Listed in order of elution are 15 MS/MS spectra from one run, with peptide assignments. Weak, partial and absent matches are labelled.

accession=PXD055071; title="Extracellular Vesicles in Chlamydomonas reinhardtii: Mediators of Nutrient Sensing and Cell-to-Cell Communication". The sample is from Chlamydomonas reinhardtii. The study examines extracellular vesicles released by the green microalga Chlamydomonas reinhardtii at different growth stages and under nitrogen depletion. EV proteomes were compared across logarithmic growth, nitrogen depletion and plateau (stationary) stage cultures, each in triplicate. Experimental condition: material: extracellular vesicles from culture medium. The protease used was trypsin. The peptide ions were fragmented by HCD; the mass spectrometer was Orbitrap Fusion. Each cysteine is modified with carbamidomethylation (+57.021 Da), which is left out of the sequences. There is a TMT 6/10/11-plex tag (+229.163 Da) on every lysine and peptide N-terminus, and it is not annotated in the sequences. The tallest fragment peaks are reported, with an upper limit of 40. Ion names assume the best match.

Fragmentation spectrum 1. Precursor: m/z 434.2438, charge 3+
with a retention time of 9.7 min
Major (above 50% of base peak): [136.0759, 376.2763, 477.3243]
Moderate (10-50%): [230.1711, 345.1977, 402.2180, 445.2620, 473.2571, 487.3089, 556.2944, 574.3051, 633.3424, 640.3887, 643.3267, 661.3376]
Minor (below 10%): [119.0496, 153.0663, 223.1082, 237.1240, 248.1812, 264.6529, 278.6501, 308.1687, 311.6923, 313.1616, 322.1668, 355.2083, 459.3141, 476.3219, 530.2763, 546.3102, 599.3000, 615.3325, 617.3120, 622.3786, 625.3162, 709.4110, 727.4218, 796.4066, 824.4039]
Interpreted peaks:
477.3243 → y2
136.0759 → imm. Y
376.2763 → y1
473.2571 → b3
643.3267 → b5-H2O
661.3376 → b5
556.2944 → b4-H2O
345.1977 → b1
402.2180 → b2
574.3051 → b4
640.3887 → y3
445.2620 → a3
230.1711 → whole tag
633.3424 → a5
622.3786 → y3-H2O
546.3102 → a4
727.4218 → y4
709.4110 → y4-H2O
459.3141 → y2-H2O
796.4066 → a6
824.4039 → b6
311.6923 → y3-H2O²⁺
355.2083 → y4-H2O²⁺
Ranked matches:
* N[Deamidated]GATSYTK (near certain, 99%)

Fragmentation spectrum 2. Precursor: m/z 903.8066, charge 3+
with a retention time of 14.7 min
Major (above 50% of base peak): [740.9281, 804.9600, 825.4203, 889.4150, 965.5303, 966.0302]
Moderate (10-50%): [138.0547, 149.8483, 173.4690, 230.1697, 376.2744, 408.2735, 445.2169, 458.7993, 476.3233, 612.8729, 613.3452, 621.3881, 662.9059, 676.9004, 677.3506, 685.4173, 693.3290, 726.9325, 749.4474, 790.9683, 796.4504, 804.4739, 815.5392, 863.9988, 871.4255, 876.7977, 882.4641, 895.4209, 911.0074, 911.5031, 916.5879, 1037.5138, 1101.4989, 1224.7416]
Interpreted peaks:
825.4203 → y8-CH4SO
889.4150 → y8
804.9600 → b10²⁺
740.9281 → b9²⁺
815.5392 → b3
676.9004 → b8²⁺
1101.4989 → y10
408.2735 → b3²⁺
613.3452 → y6-CH4SO
911.5031 → b12²⁺+i
916.5879 → b4
612.8729 → b7²⁺
796.4504 → b10-NH3²⁺
445.2169 → y8²⁺
911.0074 → b12²⁺
677.3506 → y6
1224.7416 → b7
230.1697 → whole tag
458.7993 → b4²⁺
693.3290 → internal-PPNQQQ
Ranked matches:
* LKDTPPNQQQPDPN[Deamidated]GLQM[Oxidation]GR (toss-up, 55%)

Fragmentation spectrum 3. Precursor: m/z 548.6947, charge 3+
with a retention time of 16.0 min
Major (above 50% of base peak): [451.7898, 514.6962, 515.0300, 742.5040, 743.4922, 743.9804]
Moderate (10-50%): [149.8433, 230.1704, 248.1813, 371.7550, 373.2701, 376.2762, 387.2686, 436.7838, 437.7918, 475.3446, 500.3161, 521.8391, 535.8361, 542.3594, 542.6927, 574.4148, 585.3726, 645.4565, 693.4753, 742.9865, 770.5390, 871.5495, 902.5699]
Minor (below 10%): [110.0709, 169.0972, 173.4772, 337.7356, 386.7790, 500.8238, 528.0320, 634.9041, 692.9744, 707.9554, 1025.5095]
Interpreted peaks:
451.7898 → b4²⁺
742.5040 → y5
376.2762 → y1
475.3446 → y2
230.1704 → whole tag
585.3726 → b7²⁺
574.4148 → y3
535.8361 → b6²⁺
387.2686 → b3²⁺
902.5699 → b4
542.6927 → p-H2O³⁺
871.5495 → y6
500.3161 → b5²⁺
645.4565 → y4
371.7550 → y5²⁺
634.9041 → b8²⁺
337.7356 → b2²⁺
169.0972 → internal-PA
Ranked matches:
* KSVEPAVVK (near certain, 99%)

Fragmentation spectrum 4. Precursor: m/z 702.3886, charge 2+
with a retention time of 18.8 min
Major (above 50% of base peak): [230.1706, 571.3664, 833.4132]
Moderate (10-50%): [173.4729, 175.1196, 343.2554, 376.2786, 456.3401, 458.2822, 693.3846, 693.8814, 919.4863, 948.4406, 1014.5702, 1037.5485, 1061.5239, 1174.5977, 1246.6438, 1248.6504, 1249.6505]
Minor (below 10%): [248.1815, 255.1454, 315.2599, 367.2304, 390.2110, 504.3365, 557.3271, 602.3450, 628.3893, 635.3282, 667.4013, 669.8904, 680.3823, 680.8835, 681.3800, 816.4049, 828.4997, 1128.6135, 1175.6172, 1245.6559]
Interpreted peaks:
833.4132 → y8
571.3664 → b3
230.1706 → whole tag
948.4406 → y9
343.2554 → b1
1061.5239 → y10
456.3401 → b2
693.8814 → p-NH3²⁺
175.1196 → y1
1014.5702 → b8
693.3846 → p-H2O²⁺
390.2110 → y3
315.2599 → a1
1128.6135 → b9
828.4997 → b6
628.3893 → b4
Ranked matches:
* LIN[Deamidated]GLSGENTR (near certain, 99%)

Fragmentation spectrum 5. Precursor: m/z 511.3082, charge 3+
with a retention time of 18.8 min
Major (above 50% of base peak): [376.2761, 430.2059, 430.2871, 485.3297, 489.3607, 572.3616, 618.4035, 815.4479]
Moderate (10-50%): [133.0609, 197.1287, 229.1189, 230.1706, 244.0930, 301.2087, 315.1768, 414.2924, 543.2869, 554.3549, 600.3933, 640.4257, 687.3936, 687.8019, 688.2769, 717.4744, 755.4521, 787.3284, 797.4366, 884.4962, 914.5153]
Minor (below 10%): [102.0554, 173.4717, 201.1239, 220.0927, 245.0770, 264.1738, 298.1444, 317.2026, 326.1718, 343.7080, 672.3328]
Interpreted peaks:
376.2761 → y1
618.4035 → y3
489.3607 → y2
815.4479 → b6
572.3616 → b4
485.3297 → b3
717.4744 → y4
687.3936 → b5
414.2924 → b2
600.3933 → y3-H2O
230.1706 → whole tag
244.0930 → internal-N[Deamidated]Q
554.3549 → b4-H2O
229.1189 → internal-VE
797.4366 → b6-H2O
301.2087 → b1
914.5153 → b7
201.1239 → internal-VE-CO
102.0554 → imm. E
Ranked matches:
* AIASN[Deamidated]QVEIK (very likely, 95%)

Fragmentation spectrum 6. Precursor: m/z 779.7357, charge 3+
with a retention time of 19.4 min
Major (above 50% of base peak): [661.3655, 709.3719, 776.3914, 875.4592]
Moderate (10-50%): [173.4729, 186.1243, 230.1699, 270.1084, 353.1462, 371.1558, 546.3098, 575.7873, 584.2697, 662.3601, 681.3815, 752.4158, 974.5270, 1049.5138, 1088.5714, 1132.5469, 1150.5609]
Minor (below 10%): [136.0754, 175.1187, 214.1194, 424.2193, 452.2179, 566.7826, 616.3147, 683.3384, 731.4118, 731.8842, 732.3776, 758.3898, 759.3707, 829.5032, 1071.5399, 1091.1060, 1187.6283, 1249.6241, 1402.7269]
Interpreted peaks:
875.4592 → y8
776.3914 → y7
709.3719 → b5
661.3655 → y6
1088.5714 → y10
270.1084 → internal-PGD
546.3098 → b4
371.1558 → internal-PGDT
584.2697 → internal-PGDTVN
974.5270 → y9
1132.5469 → b10-H2O
1049.5138 → b9
1150.5609 → b10
681.3815 → a5
230.1699 → whole tag
186.1243 → y3-H2O²⁺
175.1187 → y1
214.1194 → internal-VN
1249.6241 → b11
1071.5399 → y10-NH3
136.0754 → imm. Y
759.3707 → y7-NH3
Ranked matches:
* SAGTYAPGDTVNVVN[Deamidated]GQSTLR (very likely, 95%)

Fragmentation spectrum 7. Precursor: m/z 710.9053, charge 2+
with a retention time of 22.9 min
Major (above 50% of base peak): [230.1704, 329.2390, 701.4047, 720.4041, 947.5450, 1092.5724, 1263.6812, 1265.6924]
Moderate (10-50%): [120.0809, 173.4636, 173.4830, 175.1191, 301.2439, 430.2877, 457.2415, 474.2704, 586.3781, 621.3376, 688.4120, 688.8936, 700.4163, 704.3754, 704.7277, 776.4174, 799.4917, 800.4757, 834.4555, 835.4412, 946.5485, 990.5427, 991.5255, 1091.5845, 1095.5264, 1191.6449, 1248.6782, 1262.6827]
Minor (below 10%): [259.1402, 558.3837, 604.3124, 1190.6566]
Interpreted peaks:
701.4047 → b5
230.1704 → whole tag
1092.5724 → y10
720.4041 → y6
947.5450 → b7
329.2390 → b1
800.4757 → b6
301.2439 → a1
457.2415 → y4-NH3
175.1191 → y1
991.5255 → y9
474.2704 → y4
120.0809 → imm. F
430.2877 → b2
586.3781 → b4
835.4412 → y7
621.3376 → y5
604.3124 → y5-NH3
259.1402 → y2-NH3
558.3837 → a4
Ranked matches:
* VTGVN[Deamidated]VFPTTR (near certain, 99%)

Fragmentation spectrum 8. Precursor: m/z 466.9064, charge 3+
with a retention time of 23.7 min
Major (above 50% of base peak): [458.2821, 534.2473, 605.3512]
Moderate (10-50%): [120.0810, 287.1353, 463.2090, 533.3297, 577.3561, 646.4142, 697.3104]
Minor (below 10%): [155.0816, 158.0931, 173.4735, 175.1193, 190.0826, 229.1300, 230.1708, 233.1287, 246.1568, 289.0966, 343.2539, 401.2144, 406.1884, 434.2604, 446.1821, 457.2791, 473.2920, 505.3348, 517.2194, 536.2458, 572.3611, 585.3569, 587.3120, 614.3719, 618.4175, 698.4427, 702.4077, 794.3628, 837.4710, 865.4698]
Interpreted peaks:
605.3512 → b3
458.2821 → b2
534.2473 → y5
463.2090 → y4
697.3104 → y6
120.0810 → imm. F
577.3561 → a3
175.1193 → y1
865.4698 → b5
794.3628 → y7
229.1300 → y2-NH3
837.4710 → a5
289.0966 → internal-AGC
230.1708 → whole tag
343.2539 → b1
517.2194 → y5-NH3
406.1884 → y3
446.1821 → y4-NH3
702.4077 → b4
246.1568 → y2
158.0931 → y1-NH3
Ranked matches:
* LDFPYAGCAR (near certain, 99%)

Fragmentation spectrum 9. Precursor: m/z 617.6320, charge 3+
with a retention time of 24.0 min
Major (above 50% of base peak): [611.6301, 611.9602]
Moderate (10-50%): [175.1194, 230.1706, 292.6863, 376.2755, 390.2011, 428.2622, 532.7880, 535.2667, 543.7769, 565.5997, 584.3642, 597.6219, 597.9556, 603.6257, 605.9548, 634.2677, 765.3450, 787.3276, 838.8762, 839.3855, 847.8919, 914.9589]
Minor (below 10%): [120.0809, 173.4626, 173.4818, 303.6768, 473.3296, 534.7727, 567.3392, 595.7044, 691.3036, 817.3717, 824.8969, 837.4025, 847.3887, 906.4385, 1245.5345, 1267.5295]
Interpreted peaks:
611.9602 → p-NH3³⁺
611.6301 → p-H2O³⁺
584.3642 → y5
390.2011 → b1
428.2622 → y4
787.3276 → b4
532.7880 → y9²⁺
292.6863 → y5²⁺
230.1706 → whole tag
175.1194 → y1
120.0809 → imm. F
567.3392 → y5-NH3
1267.5295 → b8
Ranked matches:
* CPYDFFADRPGVR plus a sodium ion in place of a proton (+21.982 Da), site not determined (toss-up, 40%)

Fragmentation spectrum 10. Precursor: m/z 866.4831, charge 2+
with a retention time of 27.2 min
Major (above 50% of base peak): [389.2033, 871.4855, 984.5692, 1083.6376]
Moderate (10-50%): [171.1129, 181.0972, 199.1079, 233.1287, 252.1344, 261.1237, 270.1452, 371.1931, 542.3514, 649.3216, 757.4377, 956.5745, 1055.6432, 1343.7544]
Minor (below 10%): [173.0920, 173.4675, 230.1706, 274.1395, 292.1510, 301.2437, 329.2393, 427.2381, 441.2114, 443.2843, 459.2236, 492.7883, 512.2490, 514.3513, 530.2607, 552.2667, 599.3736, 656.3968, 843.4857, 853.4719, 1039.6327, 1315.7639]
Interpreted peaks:
984.5692 → b9
1083.6376 → b10
389.2033 → y4
871.4855 → b8
956.5745 → a9
199.1079 → internal-PT
252.1344 → internal-PTA-H2O
1055.6432 → a10
649.3216 → y6
233.1287 → internal-PY-CO
261.1237 → internal-PY
270.1452 → internal-PTA
542.3514 → b4
371.1931 → y4-H2O
181.0972 → internal-PT-H2O
171.1129 → internal-PT-CO
757.4377 → b7
1343.7544 → b12
230.1706 → whole tag
656.3968 → b6
552.2667 → y5
329.2393 → b1
173.0920 → y2-H2O
1315.7639 → a12
843.4857 → a8
274.1395 → y3-H2O
530.2607 → internal-PYPTA
599.3736 → b5
292.1510 → y3
443.2843 → b3
459.2236 → internal-PYPT
301.2437 → a1
853.4719 → b8-H2O
Ranked matches:
* VGGVGGTNLVPYPTAT (very likely, 90%)

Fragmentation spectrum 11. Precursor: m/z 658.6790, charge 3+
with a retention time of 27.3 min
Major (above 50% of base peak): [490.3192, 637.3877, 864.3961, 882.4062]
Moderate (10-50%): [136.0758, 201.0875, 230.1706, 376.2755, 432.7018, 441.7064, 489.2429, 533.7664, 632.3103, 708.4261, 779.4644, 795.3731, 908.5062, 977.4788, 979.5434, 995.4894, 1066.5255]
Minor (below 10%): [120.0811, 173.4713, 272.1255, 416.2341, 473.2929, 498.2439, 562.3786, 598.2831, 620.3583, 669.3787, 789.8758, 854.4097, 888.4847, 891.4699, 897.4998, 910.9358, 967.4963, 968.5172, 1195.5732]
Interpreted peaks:
882.4062 → b6
864.3961 → b6-H2O
637.3877 → y3
490.3192 → y2
708.4261 → y4
632.3103 → b4
995.4894 → b7
376.2755 → y1
779.4644 → y5
795.3731 → b5
230.1706 → whole tag
201.0875 → internal-AE
908.5062 → y6
977.4788 → b7-H2O
1066.5255 → b8
979.5434 → y7
136.0758 → imm. Y
120.0811 → imm. F
272.1255 → internal-AEA
1195.5732 → b9
620.3583 → y3-NH3
473.2929 → y2-NH3
416.2341 → b2
967.4963 → a7
854.4097 → a6
Ranked matches:
* ADTDYSIAEAAFNK (near certain, 99%)

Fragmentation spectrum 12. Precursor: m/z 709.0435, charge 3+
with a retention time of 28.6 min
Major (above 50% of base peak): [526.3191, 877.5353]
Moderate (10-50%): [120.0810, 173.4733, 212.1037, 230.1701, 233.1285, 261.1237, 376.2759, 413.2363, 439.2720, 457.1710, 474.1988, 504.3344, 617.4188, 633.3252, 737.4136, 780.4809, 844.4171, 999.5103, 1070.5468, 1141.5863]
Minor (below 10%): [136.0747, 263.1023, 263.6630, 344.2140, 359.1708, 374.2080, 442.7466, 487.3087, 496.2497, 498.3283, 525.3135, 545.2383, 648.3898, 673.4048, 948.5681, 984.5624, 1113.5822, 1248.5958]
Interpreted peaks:
877.5353 → y5
504.3344 → y2
617.4188 → y3
376.2759 → y1
233.1285 → internal-PY-CO
780.4809 → y4
439.2720 → y5²⁺
261.1237 → internal-PY
230.1701 → whole tag
844.4171 → b5
120.0810 → imm. F
948.5681 → y6
344.2140 → b1
374.2080 → internal-PYL
487.3087 → y2-NH3
1248.5958 → b9
263.1023 → internal-FD
136.0747 → imm. Y
Ranked matches:
* NCIP[Oxidation]NFDAAPYLQK (long shot, 25%)

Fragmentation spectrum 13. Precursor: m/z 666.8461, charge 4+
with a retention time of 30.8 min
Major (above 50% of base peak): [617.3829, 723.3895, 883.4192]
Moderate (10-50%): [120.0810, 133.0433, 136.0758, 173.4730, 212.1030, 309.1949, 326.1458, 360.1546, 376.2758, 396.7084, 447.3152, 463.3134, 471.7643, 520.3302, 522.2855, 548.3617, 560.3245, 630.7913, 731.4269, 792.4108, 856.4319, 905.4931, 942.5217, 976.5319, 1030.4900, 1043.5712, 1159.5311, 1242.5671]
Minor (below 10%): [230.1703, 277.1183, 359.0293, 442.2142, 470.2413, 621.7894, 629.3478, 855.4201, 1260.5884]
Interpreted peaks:
617.3829 → y4
883.4192 → b6
723.3895 → b5
560.3245 → b4
471.7643 → y7²⁺
942.5217 → y7
520.3302 → y3
120.0810 → imm. F
309.1949 → y4²⁺
376.2758 → y1
136.0758 → imm. Y
326.1458 → internal-PNN
1030.4900 → b7
463.3134 → y2
212.1030 → internal-PN
731.4269 → y5
133.0433 → imm. C(cam)
522.2855 → y8²⁺
1159.5311 → b8
1242.5671 → b9-H2O
1043.5712 → y8
1260.5884 → b9
277.1183 → internal-FE
855.4201 → a6
230.1703 → whole tag
Ranked matches:
* GTTAYCFETM[Oxidation]LVTPNNPGSK via the M+2 peak (very likely, 90%)

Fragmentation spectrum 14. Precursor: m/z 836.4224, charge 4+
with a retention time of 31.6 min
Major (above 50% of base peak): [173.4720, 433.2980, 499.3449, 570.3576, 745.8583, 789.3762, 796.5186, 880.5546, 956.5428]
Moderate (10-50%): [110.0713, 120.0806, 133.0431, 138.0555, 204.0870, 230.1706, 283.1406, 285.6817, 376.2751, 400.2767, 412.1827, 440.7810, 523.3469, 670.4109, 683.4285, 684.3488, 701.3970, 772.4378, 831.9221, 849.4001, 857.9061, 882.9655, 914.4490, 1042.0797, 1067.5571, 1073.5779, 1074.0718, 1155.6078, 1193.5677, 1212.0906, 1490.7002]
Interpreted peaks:
499.3449 → b3
956.5428 → b7
433.2980 → y2
745.8583 → y11²⁺
570.3576 → y3
796.5186 → b6
789.3762 → y12²⁺
857.9061 → y13²⁺
683.4285 → b5
110.0713 → imm. H
285.6817 → y3²⁺
701.3970 → y4
376.2751 → y1
772.4378 → y5
133.0431 → imm. C(cam)
1193.5677 → y19²⁺
230.1706 → whole tag
120.0806 → imm. F
412.1827 → internal-PANE
914.4490 → y14²⁺
1490.7002 → y11
400.2767 → b2
283.1406 → internal-PAN
1212.0906 → b20²⁺
849.4001 → y20³⁺
1067.5571 → b18²⁺
882.9655 → b14²⁺
831.9221 → p-NH3⁴⁺
Ranked matches:
* GLVPSLCPANEFLHSPNACEFAMHGK via the M+1 peak (near certain, 99%)

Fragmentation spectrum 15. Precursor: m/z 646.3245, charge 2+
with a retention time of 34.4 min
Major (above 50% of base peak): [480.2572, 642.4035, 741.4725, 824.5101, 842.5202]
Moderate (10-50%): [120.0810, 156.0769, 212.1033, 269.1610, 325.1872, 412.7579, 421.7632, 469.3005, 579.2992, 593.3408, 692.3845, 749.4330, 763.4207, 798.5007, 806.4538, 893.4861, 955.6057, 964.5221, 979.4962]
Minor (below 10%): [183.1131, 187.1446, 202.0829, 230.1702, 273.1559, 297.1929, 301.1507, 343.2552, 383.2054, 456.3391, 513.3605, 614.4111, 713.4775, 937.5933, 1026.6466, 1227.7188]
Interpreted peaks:
979.4962 → b7
120.0810 → imm. F
692.3845 → b4
579.2992 → b3
763.4207 → b5
230.1702 → whole tag
Ranked matches:
* GYELATDFF (toss-up, 55%)